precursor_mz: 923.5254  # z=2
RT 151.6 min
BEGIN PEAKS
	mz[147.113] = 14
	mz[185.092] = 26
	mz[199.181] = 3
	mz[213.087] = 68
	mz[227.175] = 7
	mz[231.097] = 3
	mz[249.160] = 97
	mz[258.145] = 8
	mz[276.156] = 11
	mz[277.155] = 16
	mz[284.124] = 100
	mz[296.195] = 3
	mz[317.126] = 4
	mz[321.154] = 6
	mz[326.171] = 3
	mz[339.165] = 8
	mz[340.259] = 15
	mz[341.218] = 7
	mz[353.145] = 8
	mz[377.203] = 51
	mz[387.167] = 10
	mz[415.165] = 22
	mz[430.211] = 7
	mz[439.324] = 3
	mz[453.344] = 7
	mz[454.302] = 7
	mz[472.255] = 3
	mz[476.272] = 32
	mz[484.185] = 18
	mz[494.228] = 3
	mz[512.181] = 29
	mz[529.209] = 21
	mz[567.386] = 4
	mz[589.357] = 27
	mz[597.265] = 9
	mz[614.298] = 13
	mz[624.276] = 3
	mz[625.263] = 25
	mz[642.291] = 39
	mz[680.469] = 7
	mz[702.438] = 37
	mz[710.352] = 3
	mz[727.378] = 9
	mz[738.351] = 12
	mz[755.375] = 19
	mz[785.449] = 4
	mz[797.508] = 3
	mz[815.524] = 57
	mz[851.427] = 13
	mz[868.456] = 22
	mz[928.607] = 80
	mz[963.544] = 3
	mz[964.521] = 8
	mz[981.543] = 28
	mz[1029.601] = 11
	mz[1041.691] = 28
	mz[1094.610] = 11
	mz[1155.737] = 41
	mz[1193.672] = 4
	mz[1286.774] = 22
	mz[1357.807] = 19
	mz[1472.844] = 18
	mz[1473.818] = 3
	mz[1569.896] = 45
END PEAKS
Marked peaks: [(147.113, "y1"), (185.092, "PD-CO internal"), (199.181, "LI-CO internal"), (213.087, "PD internal"), (227.175, "LI internal"), (231.097, "TE internal"), (249.160, "a2"), (258.145, "y2-H2O"), (276.156, "y2"), (277.155, "b2"), (284.124, "PDA internal"), (317.126, "AMN internal"), (326.171, "IPD internal"), (340.259, "LIL internal"), (341.218, "NLI internal"), (377.203, "y3"), (415.165, "PDAM internal"), (430.211, "AMNL internal"), (439.324, "LLLV internal"), (453.344, "LILL internal"), (454.302, "NLIL internal"), (472.255, "MNLI internal"), (476.272, "y4"), (529.209, "PDAMN internal"), (589.357, "y5"), (642.291, "PDAMNL internal"), (702.438, "y6"), (785.449, "y14^2"), (797.508, "y7-H2O"), (815.524, "y7"), (928.607, "y8"), (1041.691, "y9"), (1155.737, "y10"), (1286.774, "y11"), (1357.807, "y12"), (1472.844, "y13"), (1569.896, "y14")]
Top hit: YIPDAMNLILLLVTEK
Certainty: 99%
Mods: none | Chemical formula: C86H144N18O24S | Precursor mass error: +2.2 ppm | Backbone bonds with an ion: 14 of 15 | Protein: Leucine-rich PPR motif-containing protein, mitochondrial (LRPPRC, P42704) | Residues: 334-349 | Observed mass: 1845.036 Da | Residues whose order the peaks leave open: Y1-I2

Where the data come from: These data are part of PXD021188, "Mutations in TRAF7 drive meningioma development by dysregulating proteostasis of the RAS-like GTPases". Source species: Homo sapiens. Digested with trypsin. These spectra were measured on Q Exactive HF.